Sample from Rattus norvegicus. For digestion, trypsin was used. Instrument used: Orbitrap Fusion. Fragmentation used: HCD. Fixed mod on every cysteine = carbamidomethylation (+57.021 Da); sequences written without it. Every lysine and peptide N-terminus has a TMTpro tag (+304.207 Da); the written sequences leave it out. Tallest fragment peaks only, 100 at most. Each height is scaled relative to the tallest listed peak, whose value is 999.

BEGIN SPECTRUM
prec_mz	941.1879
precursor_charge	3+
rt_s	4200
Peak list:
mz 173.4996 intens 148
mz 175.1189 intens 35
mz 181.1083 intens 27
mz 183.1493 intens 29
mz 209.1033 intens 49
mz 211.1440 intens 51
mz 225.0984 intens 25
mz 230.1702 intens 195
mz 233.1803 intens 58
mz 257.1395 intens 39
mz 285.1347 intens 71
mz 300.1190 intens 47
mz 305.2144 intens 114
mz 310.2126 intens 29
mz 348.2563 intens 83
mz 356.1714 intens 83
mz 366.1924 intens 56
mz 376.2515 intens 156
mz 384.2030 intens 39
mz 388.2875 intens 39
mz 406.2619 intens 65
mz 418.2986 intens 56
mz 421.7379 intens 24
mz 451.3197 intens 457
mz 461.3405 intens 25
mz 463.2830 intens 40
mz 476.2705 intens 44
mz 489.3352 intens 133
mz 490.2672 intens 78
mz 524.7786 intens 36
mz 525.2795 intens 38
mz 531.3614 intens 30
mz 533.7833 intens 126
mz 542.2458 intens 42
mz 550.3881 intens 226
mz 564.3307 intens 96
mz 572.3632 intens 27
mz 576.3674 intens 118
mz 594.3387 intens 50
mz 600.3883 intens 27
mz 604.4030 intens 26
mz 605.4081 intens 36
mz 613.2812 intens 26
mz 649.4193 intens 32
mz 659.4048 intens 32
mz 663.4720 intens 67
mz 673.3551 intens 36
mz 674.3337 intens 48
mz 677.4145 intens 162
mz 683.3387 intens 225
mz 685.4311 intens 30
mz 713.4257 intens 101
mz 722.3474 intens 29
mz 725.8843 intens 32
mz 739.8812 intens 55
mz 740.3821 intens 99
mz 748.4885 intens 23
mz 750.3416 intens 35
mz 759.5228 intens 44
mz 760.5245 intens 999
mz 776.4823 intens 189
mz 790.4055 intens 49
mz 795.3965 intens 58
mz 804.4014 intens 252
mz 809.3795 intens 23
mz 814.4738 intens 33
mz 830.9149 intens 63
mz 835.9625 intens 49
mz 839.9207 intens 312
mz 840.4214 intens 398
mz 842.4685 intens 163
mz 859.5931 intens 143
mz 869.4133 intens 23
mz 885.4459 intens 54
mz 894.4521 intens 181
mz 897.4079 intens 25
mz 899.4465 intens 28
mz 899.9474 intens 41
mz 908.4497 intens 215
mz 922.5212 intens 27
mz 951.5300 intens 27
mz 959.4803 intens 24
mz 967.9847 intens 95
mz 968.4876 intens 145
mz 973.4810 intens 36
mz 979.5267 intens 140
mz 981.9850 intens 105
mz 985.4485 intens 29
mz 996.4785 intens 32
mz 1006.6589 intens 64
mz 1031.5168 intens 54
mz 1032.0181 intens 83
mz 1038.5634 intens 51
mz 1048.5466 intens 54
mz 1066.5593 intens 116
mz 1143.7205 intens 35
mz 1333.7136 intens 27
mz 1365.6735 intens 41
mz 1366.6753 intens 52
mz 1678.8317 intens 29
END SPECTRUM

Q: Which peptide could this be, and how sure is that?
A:
- AISHEHSPSDLEAHFVPLVK 0.99

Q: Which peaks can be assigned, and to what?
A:
- 181.1083: int(AH-CO)
- 183.1493: int(PL-CO)
- 209.1033: int(AH)
- 211.1440: int(PL)
- 225.0984: int(SH)
- 257.1395: int(HF-CO)
- 285.1347: int(HF)
- 300.1190: int(PSD)
- 305.2144: cleaved tag
- 310.2126: int(VPL)
- 348.2563: a(1)
- 356.1714: int(AHF)
- 376.2515: b(1)
- 384.2030: int(HFV)
- 421.7379: b(5)++
- 451.3197: y(1)
- 461.3405: a(2)
- 489.3352: b(2)
- 490.2672: b(6)++
- 524.7786: b(7)-H2O++
- 525.2795: b(7)-H2O++ M+1
- 533.7833: b(7)++
- 542.2458: int(PSDLE)
- 550.3881: y(2)
- 572.3632: y(7)++
- 576.3674: b(3)
- 613.2812: int(PSDLEA)
- 663.4720: y(3)
- 674.3337: b(10)-H2O++
- 683.3387: b(10)++
- 685.4311: a(4)
- 713.4257: b(4)
- 739.8812: b(11)++
- 760.5245: y(4)
- 795.3965: b(12)-H2O++
- 804.4014: b(12)++
- 814.4738: a(5)
- 830.9149: b(13)-H2O++
- 839.9207: b(13)++
- 840.4214: b(13)++ M+1
- 842.4685: b(5)
- 859.5931: y(5)
- 899.4465: b(14)-H2O++
- 899.9474: b(14)-H2O++ M+1
- 908.4497: b(14)++
- 951.5300: a(6)
- 979.5267: b(6)
- 981.9850: b(15)++
- 1006.6589: y(6)
- 1031.5168: b(16)++
- 1032.0181: b(16)++ M+1
- 1038.5634: a(7)
- 1048.5466: b(7)-H2O
- 1066.5593: b(7)
- 1143.7205: y(7)
- 1365.6735: b(10)
- 1366.6753: b(10) M+1
- 1678.8317: b(13)

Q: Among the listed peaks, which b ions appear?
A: b1, b2, b3, b4, b5, b6, b7, b10, b11, b12, b13, b14, b15 and b16.